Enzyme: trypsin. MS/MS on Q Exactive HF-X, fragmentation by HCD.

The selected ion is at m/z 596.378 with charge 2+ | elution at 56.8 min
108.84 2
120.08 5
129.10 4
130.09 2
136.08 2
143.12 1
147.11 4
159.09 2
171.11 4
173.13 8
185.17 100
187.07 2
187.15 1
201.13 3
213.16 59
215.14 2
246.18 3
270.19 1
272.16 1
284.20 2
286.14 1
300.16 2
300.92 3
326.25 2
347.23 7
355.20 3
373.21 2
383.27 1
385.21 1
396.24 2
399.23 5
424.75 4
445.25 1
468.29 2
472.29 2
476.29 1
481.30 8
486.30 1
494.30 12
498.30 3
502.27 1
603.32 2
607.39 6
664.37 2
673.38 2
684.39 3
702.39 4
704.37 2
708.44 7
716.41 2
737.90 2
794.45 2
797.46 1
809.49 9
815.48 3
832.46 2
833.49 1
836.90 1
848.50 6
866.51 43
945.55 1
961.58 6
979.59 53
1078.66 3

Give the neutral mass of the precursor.
From (m/z − 1.00728) × 2 we get 1190.741 Da.

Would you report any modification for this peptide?
No, nothing to report.

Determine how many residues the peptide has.
Its length is 11 residues.

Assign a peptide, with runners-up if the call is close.
LVIGTTIFTVK
Match probability: 99%
Close rivals: -

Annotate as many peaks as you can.
185.17 = a2+; 213.16 = b2+; 979.59 = y9+; 866.51 = y8+; 494.30 = y4+; 809.49 = y7+; 173.13 = TV-CO internal; 481.30 = y9-H2O++; 347.23 = y3+; 708.44 = y6+; 961.58 = y9-H2O+; 607.39 = y5+; 848.50 = y8-H2O+; 120.08 = immonium F; 147.11 = y1+; 171.11 = IG internal; 424.75 = y8-H2O++; 129.10 = y1-H2O+; 201.13 = TV internal; 1078.66 = y10+; 246.18 = y2+; 130.09 = y1-NH3+; 396.24 = y7-H2O++; 373.21 = IGTT internal; 215.14 = TI internal; 326.25 = b3+; 272.16 = IGT internal; 143.12 = IG-CO internal; 270.19 = VIG internal; 383.27 = b4+; 476.29 = y4-H2O+; 187.15 = TI-CO internal

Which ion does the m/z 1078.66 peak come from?
mz=1078.66; ion=y10+; description=the last 10 residues (VIGTTIFTVK), charge 1+

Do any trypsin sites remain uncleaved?
Count: 0.

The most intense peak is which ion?
m/z 185.17 is identified as a2+, representing the first 2 residues (LV), charge 1+, minus CO.